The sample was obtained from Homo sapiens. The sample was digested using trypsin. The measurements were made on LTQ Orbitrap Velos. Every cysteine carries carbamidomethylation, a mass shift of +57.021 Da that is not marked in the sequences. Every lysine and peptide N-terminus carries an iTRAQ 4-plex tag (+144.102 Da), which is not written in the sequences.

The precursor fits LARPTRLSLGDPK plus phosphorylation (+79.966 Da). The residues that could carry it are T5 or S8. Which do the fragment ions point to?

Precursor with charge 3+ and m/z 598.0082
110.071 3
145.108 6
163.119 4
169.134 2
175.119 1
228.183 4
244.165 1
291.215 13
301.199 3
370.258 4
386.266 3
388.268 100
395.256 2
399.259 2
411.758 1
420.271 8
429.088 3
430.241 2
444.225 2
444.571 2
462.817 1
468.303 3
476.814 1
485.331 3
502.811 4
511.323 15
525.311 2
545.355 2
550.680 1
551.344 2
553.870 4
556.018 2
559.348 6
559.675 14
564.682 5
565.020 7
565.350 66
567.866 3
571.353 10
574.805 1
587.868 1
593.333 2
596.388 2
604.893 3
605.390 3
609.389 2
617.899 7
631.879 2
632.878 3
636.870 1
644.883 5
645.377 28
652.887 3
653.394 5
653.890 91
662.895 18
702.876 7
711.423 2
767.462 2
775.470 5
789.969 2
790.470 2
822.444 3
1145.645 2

The site of modification is S8; the peptide is LARPTRLS[Phospho]LGDPK. The signal assigned to b6(2+) at 420.271 and b7(2+) at 476.814 is compatible with S8 and not with T5.

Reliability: 98%
Fragment annotation:
y1	291.215
y2	388.268
b3	485.331
b6(2+)	420.271
b7(2+)	476.814
b11(2+)	702.876
y2-H2O	370.258
b3-NH3	468.303
b6-NH3(2+)	411.758
b8-H3PO4(2+)	511.323
b9-H3PO4(2+)	567.866
b11-H3PO4(2+)	653.890
p-H3PO4(3+)	565.350
whole tag	145.108